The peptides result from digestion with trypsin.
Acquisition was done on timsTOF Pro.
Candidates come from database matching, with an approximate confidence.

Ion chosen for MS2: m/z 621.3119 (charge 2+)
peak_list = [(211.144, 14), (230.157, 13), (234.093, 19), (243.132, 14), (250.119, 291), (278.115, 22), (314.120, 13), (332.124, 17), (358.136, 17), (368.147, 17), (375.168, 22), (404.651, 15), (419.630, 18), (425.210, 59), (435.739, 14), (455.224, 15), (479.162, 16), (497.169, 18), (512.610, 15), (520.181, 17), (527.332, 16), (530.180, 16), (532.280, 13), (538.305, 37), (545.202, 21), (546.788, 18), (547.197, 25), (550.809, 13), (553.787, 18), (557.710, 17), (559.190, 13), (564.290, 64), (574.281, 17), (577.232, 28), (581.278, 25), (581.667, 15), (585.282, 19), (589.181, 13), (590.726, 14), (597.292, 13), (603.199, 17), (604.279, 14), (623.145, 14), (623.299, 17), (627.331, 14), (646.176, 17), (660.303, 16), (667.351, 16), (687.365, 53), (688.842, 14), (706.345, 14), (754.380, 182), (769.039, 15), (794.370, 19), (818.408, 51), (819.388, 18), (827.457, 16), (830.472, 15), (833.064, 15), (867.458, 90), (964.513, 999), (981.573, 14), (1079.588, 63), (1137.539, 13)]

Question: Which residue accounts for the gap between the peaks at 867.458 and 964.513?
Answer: The spacing comes out at 97.055. That corresponds to proline (P), residue mass 97.053.

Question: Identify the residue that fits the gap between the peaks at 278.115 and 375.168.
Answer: The residue mass of proline (P) is 97.053, which matches the gap of 97.053.

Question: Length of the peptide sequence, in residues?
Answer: Residues: 10.

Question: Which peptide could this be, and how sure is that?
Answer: NYPLSELFMK, 0.99

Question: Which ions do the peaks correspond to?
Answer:
y4 538.305
y5 667.351
y6 754.380
y7 867.458
y8 964.513
y9++ 564.290
b2 278.115
b3 375.168
b3-NH3 358.136
a2 250.119
internal-PL 211.144
internal-EL 243.132

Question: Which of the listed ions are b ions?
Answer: b2 and b3.